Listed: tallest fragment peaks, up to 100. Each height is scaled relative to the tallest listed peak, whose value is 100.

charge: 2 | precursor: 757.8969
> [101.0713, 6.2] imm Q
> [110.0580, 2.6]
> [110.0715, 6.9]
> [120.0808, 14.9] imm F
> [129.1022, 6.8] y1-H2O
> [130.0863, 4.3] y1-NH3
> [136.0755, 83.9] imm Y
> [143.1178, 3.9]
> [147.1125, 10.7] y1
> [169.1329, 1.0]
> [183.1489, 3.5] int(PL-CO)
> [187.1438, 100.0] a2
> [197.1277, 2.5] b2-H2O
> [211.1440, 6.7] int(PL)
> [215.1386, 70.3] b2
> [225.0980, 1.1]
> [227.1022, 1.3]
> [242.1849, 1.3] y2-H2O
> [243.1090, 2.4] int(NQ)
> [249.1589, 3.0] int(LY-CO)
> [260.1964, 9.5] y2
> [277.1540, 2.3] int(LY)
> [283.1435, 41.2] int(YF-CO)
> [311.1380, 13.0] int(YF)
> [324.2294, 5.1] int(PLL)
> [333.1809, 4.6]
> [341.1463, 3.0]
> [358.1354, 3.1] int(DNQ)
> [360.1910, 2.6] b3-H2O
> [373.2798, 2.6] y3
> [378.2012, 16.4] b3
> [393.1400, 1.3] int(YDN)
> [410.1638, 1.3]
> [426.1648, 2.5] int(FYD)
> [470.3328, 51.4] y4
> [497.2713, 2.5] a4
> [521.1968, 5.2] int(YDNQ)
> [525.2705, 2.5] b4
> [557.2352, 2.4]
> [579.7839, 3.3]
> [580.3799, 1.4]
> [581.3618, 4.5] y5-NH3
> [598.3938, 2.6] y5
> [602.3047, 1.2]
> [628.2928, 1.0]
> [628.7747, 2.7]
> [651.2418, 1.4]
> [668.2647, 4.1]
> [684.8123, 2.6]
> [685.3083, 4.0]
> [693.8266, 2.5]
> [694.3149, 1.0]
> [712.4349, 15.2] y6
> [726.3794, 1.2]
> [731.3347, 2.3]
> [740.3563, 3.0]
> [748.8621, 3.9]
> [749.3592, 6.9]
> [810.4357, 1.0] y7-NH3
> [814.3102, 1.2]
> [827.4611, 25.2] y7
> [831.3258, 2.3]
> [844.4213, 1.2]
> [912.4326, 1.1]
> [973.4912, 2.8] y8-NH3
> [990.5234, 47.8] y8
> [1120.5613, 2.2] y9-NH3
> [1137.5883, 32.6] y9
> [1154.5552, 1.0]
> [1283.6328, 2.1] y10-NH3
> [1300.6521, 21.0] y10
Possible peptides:
#1 TLYFYDNQPLLK, 0.99
Modifications: none
Calculated mass: 1513.7817 Da
Precursor error: -1.6 ppm
Explained intensity: 89%
Backbone bonds with an ion: 10 of 11
Source protein: Uncharacterized protein (110678777, A0A6I8U4P4)
Taxon: Aedes aegypti
Precursor neutral mass: 1513.779 Da

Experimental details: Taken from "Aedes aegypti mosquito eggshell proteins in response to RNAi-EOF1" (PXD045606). Source organism: Aedes aegypti aegypti. Conditions of this sample: material: eggshell from mature ovarian follicles; extract: 6 M guanidine hydrochloride extraction, gel band; time: 4 days after blood meal. Proteins were proteolysed with trypsin. Data acquired on Q Exactive Plus.